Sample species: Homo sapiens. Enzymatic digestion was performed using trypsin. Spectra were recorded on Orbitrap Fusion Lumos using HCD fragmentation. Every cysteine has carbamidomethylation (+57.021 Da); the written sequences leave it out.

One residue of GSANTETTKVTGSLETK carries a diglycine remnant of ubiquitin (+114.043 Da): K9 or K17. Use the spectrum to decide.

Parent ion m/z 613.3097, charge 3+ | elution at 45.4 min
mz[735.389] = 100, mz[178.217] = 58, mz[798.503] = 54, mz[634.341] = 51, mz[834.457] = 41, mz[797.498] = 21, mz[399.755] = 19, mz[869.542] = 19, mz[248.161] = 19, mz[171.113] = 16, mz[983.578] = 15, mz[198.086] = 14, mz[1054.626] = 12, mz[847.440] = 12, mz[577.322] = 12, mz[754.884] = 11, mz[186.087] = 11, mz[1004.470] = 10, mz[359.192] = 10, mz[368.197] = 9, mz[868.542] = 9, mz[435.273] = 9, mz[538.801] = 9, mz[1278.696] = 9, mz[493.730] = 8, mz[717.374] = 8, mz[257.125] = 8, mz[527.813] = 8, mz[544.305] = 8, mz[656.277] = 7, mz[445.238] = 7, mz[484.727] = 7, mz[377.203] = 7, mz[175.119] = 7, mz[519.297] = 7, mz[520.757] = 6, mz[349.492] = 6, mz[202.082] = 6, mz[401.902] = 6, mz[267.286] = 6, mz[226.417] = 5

The answer is K9, corresponding to GSANTETTK[+114.0429]VTGSLETK. Judged by y6 at 634.341, y7 at 735.389 and y8 at 834.457, the fit is to K9 and not to K17.

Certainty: 99%
Peak labels:
y7: 735.389
y6: 634.341
y8: 834.457
y2: 248.161
b3-H2O: 198.086
y15^2: 847.440
y5: 577.322
y13^2: 754.884
int. AN: 186.087
b9: 1004.470
y3-H2O: 359.192
y7^2: 368.197
y9^2: 538.801
y11: 1278.696
b9-H2O^2: 493.730
y7-H2O: 717.374
int. TTK[+114.0429]: 445.238
y3: 377.203